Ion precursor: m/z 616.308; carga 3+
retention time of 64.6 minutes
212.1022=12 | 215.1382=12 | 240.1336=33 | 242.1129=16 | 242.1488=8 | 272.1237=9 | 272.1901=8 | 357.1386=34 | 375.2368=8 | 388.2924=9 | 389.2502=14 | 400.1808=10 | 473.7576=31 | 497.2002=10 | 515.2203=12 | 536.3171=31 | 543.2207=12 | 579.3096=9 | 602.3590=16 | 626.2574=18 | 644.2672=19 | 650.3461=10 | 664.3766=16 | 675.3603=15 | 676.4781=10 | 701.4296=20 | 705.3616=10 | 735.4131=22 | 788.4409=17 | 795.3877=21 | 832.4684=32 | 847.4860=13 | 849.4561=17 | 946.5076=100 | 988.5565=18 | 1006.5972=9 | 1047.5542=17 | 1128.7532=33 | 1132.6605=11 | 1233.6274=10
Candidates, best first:
* (carb)-TLPGSDWTPNAQFITR 99%
PTMs: carbamylation on the N-terminus | Elemental formula: C82H123N23O26 | Explained intensity: 57% | Measured neutral mass: 1845.902 Da
Assigned peaks: 212.1022 (int(PN)), 215.1382 (int(IT)), 240.1336 (b2-18), 242.1129 (int(PGS)), 357.1386 (int(PGSD)), 389.2502 (y3), 473.7576 (y8^2), 536.3171 (y4), 543.2207 (int(PGSDW)), 644.2672 (int(PGSDWT)), 664.3766 (y5), 735.4131 (y6), 795.3877 (y14^2), 849.4561 (y7), 946.5076 (y8), 1047.5542 (y9), 1233.6274 (y10)

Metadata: The sample material stems from Homo sapiens. Experimental condition: strain: BT-474; material: cultured breast cancer cells; extract: full proteome, hydrophilic strong anion exchange fractionation; fraction: 5. Cleaved with trypsin. Ion dissociation was performed by HCD.